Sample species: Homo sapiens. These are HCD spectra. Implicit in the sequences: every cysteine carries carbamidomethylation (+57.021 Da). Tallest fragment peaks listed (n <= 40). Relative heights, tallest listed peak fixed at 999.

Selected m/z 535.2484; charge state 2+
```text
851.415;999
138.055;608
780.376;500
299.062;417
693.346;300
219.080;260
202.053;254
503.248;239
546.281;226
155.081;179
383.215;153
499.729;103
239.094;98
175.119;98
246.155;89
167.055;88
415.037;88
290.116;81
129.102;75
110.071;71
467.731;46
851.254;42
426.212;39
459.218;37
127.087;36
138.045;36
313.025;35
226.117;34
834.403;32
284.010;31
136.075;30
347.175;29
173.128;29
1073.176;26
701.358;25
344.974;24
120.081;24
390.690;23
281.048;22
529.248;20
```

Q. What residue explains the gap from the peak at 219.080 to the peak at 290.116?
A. They sit 71.036 apart, and that matches alanine (A) (residue mass 71.037).

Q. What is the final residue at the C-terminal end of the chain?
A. Arginine (R)

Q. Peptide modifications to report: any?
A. Yes, the following: oxidation on M2.

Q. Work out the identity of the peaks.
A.
- 110.071: imm. H
- 120.081: imm. F
- 136.075: imm. Y
- 155.081: b2-CH4SO
- 175.119: y1
- 219.080: b2
- 226.117: b3-CH4SO
- 246.155: y2
- 290.116: b3
- 347.175: y5++
- 383.215: y3
- 390.690: y6++
- 426.212: y7++
- 467.731: y8-CH4SO++
- 499.729: y8++
- 503.248: prec-CH4SO++
- 529.248: y4-NH3
- 546.281: y4
- 693.346: y5
- 780.376: y6
- 851.415: y7

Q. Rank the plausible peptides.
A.
  AM(+15.99)ASFYHAR | 99%

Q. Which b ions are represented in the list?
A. b2 and b3.

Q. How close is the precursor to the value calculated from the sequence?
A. theoretical_mz=535.2478; error=+1.1 ppm.

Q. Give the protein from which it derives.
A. LRP2-binding protein (LRP2BP, Q9P2M1), residues 297 to 305.

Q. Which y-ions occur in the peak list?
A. y1, y2, y3, y4, y5, y6, y7 and y8.